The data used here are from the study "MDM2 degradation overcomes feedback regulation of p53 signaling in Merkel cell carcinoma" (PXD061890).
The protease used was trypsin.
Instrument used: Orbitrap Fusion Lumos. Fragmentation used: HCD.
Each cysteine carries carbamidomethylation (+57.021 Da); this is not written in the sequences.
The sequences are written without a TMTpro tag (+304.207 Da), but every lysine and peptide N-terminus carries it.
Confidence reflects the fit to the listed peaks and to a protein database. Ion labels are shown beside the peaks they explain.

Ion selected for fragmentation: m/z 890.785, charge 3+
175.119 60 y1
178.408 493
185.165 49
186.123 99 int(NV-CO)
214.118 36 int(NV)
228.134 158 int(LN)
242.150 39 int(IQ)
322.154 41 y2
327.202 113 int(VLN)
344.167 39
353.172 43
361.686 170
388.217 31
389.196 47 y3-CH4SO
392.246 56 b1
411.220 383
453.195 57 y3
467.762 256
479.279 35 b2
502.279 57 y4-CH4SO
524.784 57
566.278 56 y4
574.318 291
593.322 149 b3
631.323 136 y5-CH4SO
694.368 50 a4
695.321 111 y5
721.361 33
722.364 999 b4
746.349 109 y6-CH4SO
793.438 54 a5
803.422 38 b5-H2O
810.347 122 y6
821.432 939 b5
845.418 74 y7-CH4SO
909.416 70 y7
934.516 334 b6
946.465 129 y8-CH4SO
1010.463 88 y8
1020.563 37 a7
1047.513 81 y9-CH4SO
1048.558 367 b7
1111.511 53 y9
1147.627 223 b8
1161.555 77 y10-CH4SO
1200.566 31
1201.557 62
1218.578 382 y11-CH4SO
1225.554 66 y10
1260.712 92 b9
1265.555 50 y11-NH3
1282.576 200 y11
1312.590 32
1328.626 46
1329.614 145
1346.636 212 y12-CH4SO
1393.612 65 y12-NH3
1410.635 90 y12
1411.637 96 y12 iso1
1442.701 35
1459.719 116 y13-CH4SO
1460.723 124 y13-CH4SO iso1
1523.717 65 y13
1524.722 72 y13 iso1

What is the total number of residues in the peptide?
Length: 21 residues.

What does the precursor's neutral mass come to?
M = (m/z − 1.00728) × 3 = 2669.333 Da.

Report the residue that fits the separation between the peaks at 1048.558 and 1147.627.
Peak-to-peak difference 99.069; matches valine (V), residue mass 99.068.

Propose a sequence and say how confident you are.
- SSNEVLNVIQGNTTVDELMM[+15.9949]R (95%)
- SSNEVLNVIQGNTTVDELM[+15.9949]MR (5%)
The site of the modification is ambiguous.

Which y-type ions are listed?
y1, y2, y3, y4, y5, y6, y7, y8, y9, y10, y11, y12 and y13.

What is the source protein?
FAS-associated factor 1 (FAF1, Q9UNN5), residues 459 to 479.

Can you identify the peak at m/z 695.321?
m/z 695.321 is labelled y5, which refers to the last 5 residues (ELMMR), charge 1+.

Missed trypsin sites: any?
None.